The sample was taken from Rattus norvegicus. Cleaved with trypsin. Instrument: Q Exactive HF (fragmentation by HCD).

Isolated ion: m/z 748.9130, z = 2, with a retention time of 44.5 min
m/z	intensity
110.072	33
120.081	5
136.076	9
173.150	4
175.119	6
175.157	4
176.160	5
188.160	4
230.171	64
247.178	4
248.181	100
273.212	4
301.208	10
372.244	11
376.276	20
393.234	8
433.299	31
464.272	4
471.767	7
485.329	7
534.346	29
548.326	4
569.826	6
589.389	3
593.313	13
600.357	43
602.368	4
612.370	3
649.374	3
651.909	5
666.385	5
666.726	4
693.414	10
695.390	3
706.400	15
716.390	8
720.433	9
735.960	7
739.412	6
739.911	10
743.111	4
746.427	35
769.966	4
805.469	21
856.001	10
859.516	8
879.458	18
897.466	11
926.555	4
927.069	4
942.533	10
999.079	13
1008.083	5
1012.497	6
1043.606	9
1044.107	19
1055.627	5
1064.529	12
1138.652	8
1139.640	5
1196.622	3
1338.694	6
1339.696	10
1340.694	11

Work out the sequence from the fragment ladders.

The precursor ion at m/z 748.9130 carries charge 2+, so its neutral mass is 1495.811 Da.

y ions: C-terminus first, starting mass water plus a proton (19.018):
y1 376.276: +357.258 = K(+229.16)
y2 433.299: +57.023 = G
y3 548.326: +115.027 = D
y4 695.390: +147.064 = F
y? 897.466: +202.076 = maybe A + M, or D + S, or T + T; order not shown
y? 1196.622: +299.156 = maybe L/I + W; order not shown
MH+ minus the last y ion: 300.20 = A with the terminal +229.16

Starting from a proton (1.007), the b series reads from the N-terminus:
b1 301.208: +300.201 = A with the terminal +229.16
b2 372.244: +71.036 = A
b4 600.357: +228.113 = maybe D + L/I, or E + V, or M + P; order not shown
b? 1064.529: +464.172 = an unresolved gap
What is left from the last b ion to MH+ less water: 414.28 = maybe G + K(+229.16); order not shown

Sequence with mass gaps: [TMT6plex]-AA{228.113}{202.076}FDGK[TMT6plex].

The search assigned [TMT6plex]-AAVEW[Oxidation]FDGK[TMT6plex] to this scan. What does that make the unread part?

228.113: VE, 228.111 by calculation
202.076: W[Oxidation], 202.074 by calculation
Its calculated mass is 1495.808 Da, and the precursor gives 1495.811.

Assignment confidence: 0.90
Identified fragments: F immonium = 120.08; intact tag = 230.17; a1 = 273.21; b1 = 301.21; b2 = 372.24; y1 = 376.28; y2 = 433.30; y3 = 548.33; b4 = 600.36; y4 = 695.39; parent-H2O++ = 739.91; y5-H2O = 879.46; y5 = 897.47; b7 = 1064.53; y8 = 1196.62